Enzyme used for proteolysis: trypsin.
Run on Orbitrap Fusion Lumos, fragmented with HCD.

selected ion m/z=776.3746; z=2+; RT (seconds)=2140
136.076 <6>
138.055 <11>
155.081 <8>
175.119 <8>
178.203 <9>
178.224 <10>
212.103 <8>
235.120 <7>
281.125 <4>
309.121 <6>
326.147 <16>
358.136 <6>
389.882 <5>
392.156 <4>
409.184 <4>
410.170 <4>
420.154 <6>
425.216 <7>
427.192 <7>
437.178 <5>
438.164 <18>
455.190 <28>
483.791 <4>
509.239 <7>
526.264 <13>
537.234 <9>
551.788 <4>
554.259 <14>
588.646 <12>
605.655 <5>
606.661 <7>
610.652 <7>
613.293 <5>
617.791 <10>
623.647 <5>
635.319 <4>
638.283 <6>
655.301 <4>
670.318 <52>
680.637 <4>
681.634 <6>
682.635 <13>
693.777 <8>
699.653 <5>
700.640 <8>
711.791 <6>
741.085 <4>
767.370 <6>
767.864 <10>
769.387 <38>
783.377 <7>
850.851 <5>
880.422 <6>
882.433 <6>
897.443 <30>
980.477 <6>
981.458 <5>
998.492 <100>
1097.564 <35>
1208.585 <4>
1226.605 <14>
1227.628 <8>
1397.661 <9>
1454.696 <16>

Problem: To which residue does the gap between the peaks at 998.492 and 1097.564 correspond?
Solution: It works out to 99.072, which fits valine (V) (residue mass 99.068).

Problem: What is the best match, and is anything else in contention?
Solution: PGGNEVTQVGSTSYR
Posterior probability: 99%

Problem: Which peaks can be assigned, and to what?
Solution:
Imm-Y: 136.076
b2: 155.081
y1: 175.119
b3: 212.103
b4-NH3: 309.121
b4: 326.147
int. GGNE: 358.136
y3: 425.216
a5: 427.192
b5-H2O: 437.178
b5-NH3: 438.164
b5: 455.190
y4-NH3: 509.239
y4: 526.264
b6-NH3: 537.234
b6: 554.259
y5: 613.293
b7-NH3: 638.283
b7: 655.301
y6: 670.318
precursor-H2O²⁺: 767.370
precursor-NH3²⁺: 767.864
y7: 769.387
y8-NH3: 880.422
b9: 882.433
y8: 897.443
y9-H2O: 980.477
y9-NH3: 981.458
y9: 998.492
y10: 1097.564
y11-H2O: 1208.585
y11: 1226.605
y13: 1397.661
y14: 1454.696

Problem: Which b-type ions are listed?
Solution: b2, b3, b4, b5, b6, b7 and b9.

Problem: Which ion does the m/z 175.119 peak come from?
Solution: m/z 175.119 is y1: the last residue (R), charge 1+.

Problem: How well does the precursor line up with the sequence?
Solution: From the calculated m/z, 776.3735, an error of +1.4 ppm follows.